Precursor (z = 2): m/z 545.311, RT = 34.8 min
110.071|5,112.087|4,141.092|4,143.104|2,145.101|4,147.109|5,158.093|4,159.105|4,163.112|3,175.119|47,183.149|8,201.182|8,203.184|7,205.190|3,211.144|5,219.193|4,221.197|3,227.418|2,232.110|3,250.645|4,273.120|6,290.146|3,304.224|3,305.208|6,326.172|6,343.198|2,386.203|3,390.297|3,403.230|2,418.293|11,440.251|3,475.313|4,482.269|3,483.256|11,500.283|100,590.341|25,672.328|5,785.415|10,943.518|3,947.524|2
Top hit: [iTRAQ8plex]-IGDPLDR
Assignment confidence: 0.99
Modified residues: an iTRAQ 8-plex tag on the N-terminus; Share of listed intensity explained: 74%; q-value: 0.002; Residues whose order the peaks leave open: none
Fragment assignments: 175.119 -> y(1)+ +R; 290.146 -> y(2)+ +D; 403.230 -> y(3)+ +L; 500.283 -> y(4)+ +P; 250.645 -> y(4)++; 672.328 -> y(6)+ +GD; 418.293 -> b(1)+ +[iTRAQ8plex]-I; 475.313 -> b(2)+ +G; 590.341 -> b(3)+ +D; 158.093 -> y(1)-NH3+; 273.120 -> y(2)-NH3+; 386.203 -> y(3)-NH3+; 482.269 -> y(4)-H2O+; 483.256 -> y(4)-NH3+; 390.297 -> a(1)+; 183.149 -> internal PL-CO; 211.144 -> internal PL; 326.172 -> internal DPL; 112.087 -> R-NH3 immonium

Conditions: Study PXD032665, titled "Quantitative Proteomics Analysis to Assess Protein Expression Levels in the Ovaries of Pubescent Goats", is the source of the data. Taxonomy: Capra hircus. Sample details: strain: Anhui white goat; material: ovary; itraq mix: prepubertal and pubertal ovaries. Proteolytic enzyme: trypsin. Run on Q Exactive HF.